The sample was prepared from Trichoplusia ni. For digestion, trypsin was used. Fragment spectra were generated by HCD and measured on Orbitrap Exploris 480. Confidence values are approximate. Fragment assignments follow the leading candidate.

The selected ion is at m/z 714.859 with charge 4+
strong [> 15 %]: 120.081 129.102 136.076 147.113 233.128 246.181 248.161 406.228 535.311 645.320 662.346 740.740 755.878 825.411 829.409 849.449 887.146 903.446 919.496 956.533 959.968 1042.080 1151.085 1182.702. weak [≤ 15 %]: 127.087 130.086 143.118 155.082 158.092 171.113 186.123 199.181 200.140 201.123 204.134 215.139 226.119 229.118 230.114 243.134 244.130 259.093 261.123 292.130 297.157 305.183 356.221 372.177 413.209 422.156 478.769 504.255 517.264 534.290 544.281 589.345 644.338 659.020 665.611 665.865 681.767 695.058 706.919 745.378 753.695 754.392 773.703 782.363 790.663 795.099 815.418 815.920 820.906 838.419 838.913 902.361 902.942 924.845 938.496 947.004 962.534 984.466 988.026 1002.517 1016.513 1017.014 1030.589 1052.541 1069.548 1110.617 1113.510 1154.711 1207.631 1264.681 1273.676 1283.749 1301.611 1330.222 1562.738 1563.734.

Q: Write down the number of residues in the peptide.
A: 25 residues in total.

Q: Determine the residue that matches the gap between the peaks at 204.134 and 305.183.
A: The peaks are 101.049 apart, matching threonine (T) with residue mass 101.048.

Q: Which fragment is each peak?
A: immonium Y at 136.076, immonium F at 120.081, y1-H2O at 129.102, y7 at 825.411, b17²⁺ at 959.968, y1 at 147.113, y6 at 662.346, b15²⁺ at 829.409, b14²⁺ at 755.878, y6-NH3 at 645.320, y4 at 406.228, y13²⁺ at 815.920, int. PG-CO at 127.087, int. PGA at 226.119, b18²⁺+i at 1017.014, y1-NH3 at 130.086, y5 at 534.290, y6-H2O at 644.338, y2 at 204.134, a2 at 201.123, int. PG at 155.082, y9 at 1052.541, y5-NH3 at 517.264, int. DK at 244.130, int. PGAA at 297.157, y3 at 305.183, int. EL-CO at 215.139, b16²⁺ at 902.942, b14³⁺ at 504.255, int. YQ at 292.130, y8 at 938.496, y7²⁺ at 413.209, b15-NH3²⁺ at 820.906, int. EL at 243.134, b10 at 984.466, y2-H2O at 186.123, y13³⁺ at 544.281, int. QT at 230.114, b18²⁺ at 1016.513, b2 at 229.118, b11 at 1113.510

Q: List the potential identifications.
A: IDKPGAASEDELRQFFNLYQQTTGK - 99%

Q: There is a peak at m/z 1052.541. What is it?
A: m/z 1052.541 is assigned as y9, that is, the last 9 residues (NLYQQTTGK), charge 1+.

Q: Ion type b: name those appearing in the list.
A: b2, b10, b11, b14, b15, b16, b17 and b18.

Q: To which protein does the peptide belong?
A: small monomeric GTPase (LOC113500780, A0A7E5WA03), residues 131 to 155.